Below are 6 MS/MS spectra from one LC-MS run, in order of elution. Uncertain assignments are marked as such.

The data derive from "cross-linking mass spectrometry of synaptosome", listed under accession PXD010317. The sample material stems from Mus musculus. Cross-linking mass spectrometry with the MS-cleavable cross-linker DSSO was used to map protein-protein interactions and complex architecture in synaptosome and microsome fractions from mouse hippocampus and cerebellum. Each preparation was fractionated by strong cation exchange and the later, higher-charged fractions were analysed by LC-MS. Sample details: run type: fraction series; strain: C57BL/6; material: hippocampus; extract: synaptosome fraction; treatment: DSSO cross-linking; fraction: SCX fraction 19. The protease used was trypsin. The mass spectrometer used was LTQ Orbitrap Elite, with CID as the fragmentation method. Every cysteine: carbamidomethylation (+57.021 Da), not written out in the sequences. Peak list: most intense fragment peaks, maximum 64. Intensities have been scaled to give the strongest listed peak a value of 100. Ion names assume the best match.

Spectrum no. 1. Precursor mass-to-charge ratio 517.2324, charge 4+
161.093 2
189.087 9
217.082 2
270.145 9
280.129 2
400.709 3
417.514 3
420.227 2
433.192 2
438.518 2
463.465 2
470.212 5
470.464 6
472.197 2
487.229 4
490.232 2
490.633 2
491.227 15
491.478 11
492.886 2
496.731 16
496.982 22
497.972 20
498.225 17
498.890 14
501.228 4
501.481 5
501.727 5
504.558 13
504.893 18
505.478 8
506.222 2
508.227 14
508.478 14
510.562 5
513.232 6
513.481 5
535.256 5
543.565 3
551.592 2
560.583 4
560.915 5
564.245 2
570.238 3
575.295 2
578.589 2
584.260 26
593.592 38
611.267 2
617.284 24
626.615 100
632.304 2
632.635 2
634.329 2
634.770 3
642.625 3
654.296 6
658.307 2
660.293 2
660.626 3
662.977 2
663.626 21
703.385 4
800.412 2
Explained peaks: none made
Candidate: none found

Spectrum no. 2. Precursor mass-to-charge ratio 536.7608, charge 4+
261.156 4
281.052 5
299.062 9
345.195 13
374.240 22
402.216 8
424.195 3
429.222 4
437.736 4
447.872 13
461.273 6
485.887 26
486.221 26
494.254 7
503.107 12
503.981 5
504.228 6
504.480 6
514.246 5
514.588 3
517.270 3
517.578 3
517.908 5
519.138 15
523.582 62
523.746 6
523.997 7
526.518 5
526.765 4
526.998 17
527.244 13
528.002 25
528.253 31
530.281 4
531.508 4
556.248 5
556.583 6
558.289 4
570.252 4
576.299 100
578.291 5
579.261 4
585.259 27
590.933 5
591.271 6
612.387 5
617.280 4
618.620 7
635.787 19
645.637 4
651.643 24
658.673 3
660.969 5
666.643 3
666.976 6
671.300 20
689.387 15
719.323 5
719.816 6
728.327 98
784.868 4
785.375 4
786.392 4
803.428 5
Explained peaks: 261.156 is y2, 374.240 is y3, 461.273 is y4, 576.299 is y5, 689.387 is y6, 345.195 is y6++, 803.428 is y7, 402.216 is y7++, 437.736 is y8++, 635.787 is b11++, 424.195 is b11+++, 671.300 is b12++, 447.872 is b12+++, 728.327 is b13++, 485.887 is b13+++, 784.868 is b14++, 523.582 is b14+++, 590.933 is b16+++, 666.643 is b18+++, 558.289 is y5-H2O, 786.392 is y7-NH3, 429.222 is y8-NH3++, 578.291 is y11-H2O++, 719.323 is b13-H2O++, 719.816 is b13-NH3++, 486.221 is b13+++ isotope, 591.271 is b16+++ isotope, 666.976 is b18+++ isotope, 785.375 is b14++ isotope
Candidate: MPPRRDAM[Oxidation]PSDANLN[Deamidated]SINK
How sure: 0.60
Alternatives: M[Oxidation]PPRRDAMPSDANLN[Deamidated]SINK [0.25]

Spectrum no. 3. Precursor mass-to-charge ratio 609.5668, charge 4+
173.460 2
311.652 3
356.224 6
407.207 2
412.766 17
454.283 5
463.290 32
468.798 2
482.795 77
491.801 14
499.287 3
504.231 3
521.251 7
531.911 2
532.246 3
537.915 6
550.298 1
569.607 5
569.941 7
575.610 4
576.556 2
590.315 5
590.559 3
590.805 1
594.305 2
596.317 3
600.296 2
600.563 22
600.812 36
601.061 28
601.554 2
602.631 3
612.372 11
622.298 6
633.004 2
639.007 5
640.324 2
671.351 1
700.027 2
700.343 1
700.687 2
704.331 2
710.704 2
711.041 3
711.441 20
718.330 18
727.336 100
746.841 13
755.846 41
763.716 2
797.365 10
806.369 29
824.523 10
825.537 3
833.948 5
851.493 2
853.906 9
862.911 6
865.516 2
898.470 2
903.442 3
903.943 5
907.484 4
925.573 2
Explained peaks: 407.207 is y3, 521.251 is y4, 622.298 is y5, 311.652 is y5++, 727.336 is y12++, 755.846 is y13++, 504.231 is y13+++, 806.369 is y14++, 537.915 is y14+++, 862.911 is y15++, 575.610 is y15+++, 499.287 is b5, 612.372 is b6, 711.441 is b7, 356.224 is b7++, 824.523 is b8, 412.766 is b8++, 925.573 is b9, 463.290 is b9++, 491.801 is b10++, 833.948 is b16++, 907.484 is b17++, 639.007 is b18+++, 710.704 is b20+++, 718.330 is y12-H2O++, 746.841 is y13-H2O++, 797.365 is y14-H2O++, 853.906 is y15-H2O++, 903.442 is y16-H2O++, 454.283 is b9-H2O++, 482.795 is b10-H2O++, 898.470 is b17-H2O++, 711.041 is b20+++ isotope, 903.943 is y16-H2O++ isotope
Candidate: KGDVVIVLTGWRP[Oxidation]GS[Formyl]GFTNTMR
How sure: 0.35

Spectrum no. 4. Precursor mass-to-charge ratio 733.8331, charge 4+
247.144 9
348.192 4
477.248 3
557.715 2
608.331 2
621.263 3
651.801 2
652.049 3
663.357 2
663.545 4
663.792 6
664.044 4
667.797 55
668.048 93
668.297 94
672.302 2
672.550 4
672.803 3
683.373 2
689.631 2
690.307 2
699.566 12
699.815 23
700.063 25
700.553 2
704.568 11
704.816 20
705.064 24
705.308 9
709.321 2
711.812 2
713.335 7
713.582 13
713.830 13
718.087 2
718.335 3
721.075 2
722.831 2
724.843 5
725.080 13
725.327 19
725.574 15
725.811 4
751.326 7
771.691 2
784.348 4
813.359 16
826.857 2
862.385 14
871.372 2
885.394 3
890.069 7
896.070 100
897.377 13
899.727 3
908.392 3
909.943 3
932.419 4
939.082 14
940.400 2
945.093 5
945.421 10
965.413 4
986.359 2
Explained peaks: 621.263 is y5, 986.359 is y7, 557.715 is y8++, 826.857 is y13++, 908.392 is y14++, 965.413 is y15++, 689.631 is y16+++, 751.326 is y18+++, 784.348 is y19+++, 813.359 is y20+++, 862.385 is y21+++, 896.070 is y22+++, 672.302 is y22++++, 945.093 is y23+++, 247.144 is b2, 348.192 is b3, 909.943 is b16++, 477.248 is b4-H2O, 663.357 is b6-H2O, 672.550 is y22++++ isotope, 672.803 is y22++++ 2nd isotope, 945.421 is y23+++ isotope
Candidate: VFTFSVGQHNYDRGPIQW[Dioxidation]M[Oxidation]ACENK
How sure: 0.90

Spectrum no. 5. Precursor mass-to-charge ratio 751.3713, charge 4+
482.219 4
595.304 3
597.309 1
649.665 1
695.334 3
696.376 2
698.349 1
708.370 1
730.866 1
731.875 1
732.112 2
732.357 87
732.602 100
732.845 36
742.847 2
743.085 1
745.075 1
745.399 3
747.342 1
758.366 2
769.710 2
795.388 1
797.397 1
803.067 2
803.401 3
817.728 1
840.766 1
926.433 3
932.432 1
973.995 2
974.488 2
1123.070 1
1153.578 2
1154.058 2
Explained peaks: none made
Candidate: none found

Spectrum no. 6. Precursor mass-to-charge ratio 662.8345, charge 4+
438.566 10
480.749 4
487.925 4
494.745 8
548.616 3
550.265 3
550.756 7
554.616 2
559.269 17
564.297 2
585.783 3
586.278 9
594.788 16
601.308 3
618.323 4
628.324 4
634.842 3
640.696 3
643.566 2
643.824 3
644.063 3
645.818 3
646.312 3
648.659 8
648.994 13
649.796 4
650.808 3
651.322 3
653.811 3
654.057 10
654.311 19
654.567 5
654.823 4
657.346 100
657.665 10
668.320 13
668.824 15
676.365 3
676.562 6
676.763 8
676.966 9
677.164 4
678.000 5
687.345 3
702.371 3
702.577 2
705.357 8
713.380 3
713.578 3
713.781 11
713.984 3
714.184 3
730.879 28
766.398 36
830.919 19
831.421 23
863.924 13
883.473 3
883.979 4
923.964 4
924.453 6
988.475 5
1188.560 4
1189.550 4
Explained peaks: 657.346 is y11++, 438.566 is y11+++, 730.879 is y12++, 766.398 is y13++, 830.919 is y14++, 923.964 is y15++, 648.659 is y16+++, 618.323 is b5, 705.357 is b6, 988.475 is b8, 494.745 is b8++, 559.269 is b9++, 1188.560 is b10, 594.788 is b10++, 668.320 is b11++, 564.297 is y9-H2O++, 687.345 is b6-H2O, 550.265 is b9-H2O++, 550.756 is b9-NH3++, 585.783 is b10-H2O++, 586.278 is b10-NH3++, 648.994 is y16+++ isotope, 668.824 is b11++ isotope, 831.421 is y14++ isotope
Candidate: KFDLNSPWEAFPAYRQPPES[Formyl]LK
How sure: 0.35